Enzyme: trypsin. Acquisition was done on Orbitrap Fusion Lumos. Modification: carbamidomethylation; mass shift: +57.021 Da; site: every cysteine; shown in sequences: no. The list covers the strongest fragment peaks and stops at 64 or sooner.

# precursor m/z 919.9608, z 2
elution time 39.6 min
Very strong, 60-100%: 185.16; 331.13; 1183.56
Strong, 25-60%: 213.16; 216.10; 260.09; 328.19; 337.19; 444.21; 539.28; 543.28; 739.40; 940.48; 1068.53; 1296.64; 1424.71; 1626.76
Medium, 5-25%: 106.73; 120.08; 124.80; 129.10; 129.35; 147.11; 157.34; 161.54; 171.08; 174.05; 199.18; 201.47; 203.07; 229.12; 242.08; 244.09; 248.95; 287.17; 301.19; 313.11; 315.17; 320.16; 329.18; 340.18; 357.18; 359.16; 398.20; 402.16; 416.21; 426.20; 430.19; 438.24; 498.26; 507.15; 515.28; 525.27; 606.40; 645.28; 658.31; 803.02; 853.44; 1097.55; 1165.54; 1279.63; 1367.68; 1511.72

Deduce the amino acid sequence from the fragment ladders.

Taking the precursor at m/z 919.9608 with its charge of 2+, we get a neutral mass of 1837.907 Da.

The y series goes from the C-terminus, and its starting value is water plus a proton (19.018):
y1 147.11: +128.09 = K
y2 337.19: +190.08 = W(+3.99)
y3 438.24: +101.05 = T
y4 539.28: +101.04 = T
y6 739.40: +200.12 = possibly L/I + S, or T + V
y7 853.44: +114.04 = N
y8 940.48: +87.04 = S
y9 1068.53: +128.05 = Q
y10 1183.56: +115.03 = D
y11 1296.64: +113.08 = L/I
y12 1367.68: +71.04 = A
y13 1424.71: +57.03 = G
y15 1626.76: +202.05 = possibly D + S
Last y ion to whole peptide (MH+): 212.15 = possibly L/I + V

b series (read from the N-terminus; start 1.007, a proton):
b2 213.16: +212.15 = possibly L/I + V
b3 328.19: +115.03 = D
b? 543.28: +215.09 = possibly N + T, or Q + S

b 328.19 plus y 1424.71 differs from the neutral mass plus two protons by 87.02 = S

Result: [212.15]DSGALDQSN[200.12]TTW[Trp->Kynurenin]K, incomplete where a mass is shown. Leu and Ile weigh the same, so both are written L.

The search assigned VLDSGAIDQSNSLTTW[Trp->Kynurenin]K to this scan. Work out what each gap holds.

VL weighs 212.152, for the gap of 212.15.
SL weighs 200.116, for the gap of 200.12.
Whole peptide: calculated 1837.906 Da, measured 1837.907.

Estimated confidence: 0.90
Ion assignments: 129.10 y1-H2O, 147.11 y1, 185.16 a2, 203.07 internal-DS, 213.16 b2, 216.10 internal-QS, 229.12 internal-LD, 242.08 internal-DSG-H2O, 244.09 internal-DQ, 260.09 internal-DSG, 313.11 internal-DQS-H2O, 315.17 internal-NSL, 320.16 y2-NH3, 328.19 b3, 329.18 internal-SGAI, 331.13 internal-DQS, 337.19 y2, 357.18 internal-IDQ, 416.21 internal-NSLT, 438.24 y3, 444.21 internal-IDQS, 515.28 a6, 525.27 b6-H2O, 539.28 y4, 543.28 b6, 739.40 y6, 853.44 y7, 940.48 y8, 1068.53 y9, 1165.54 y10-H2O, 1183.56 y10, 1279.63 y11-NH3, 1296.64 y11, 1367.68 y12, 1424.71 y13, 1626.76 y15